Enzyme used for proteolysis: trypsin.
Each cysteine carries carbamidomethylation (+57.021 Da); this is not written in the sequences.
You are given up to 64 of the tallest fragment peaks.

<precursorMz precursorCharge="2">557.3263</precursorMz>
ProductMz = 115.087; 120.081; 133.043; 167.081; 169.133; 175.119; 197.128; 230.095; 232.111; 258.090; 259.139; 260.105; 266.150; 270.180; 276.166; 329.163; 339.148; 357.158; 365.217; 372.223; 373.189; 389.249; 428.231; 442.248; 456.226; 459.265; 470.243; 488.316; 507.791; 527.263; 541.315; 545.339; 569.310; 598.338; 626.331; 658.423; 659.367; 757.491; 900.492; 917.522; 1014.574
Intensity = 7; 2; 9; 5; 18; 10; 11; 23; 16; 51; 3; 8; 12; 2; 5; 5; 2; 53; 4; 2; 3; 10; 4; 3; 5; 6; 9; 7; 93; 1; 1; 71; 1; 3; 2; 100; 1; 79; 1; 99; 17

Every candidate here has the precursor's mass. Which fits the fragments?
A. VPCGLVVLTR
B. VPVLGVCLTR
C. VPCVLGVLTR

C.

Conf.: 99%
Peak annotations: 658.42 (y6), 917.52 (y8), 507.79 (y9²⁺), 757.49 (y7), 545.34 (y5), 357.16 (b3), 258.09 (int. PC), 230.10 (int. PC-CO), 169.13 (a2), 1014.57 (y9), 232.11 (int. CV-CO), 197.13 (b2), 389.25 (y3), 175.12 (y1), 470.24 (int. PCVL), 133.04 (C(cam) immonium), 260.11 (int. CV), 488.32 (y4), 459.27 (y8²⁺), 456.23 (b4), 329.16 (a3), 276.17 (y2), 428.23 (a4), 259.14 (y2-NH3), 373.19 (int. CVL), 598.34 (a6), 626.33 (b6), 372.22 (y3-NH3), 339.15 (b3-H2O), 270.18 (int. VLG), 541.32 (a5), 900.49 (y8-NH3), 569.31 (b5), 527.26 (int. PCVLG)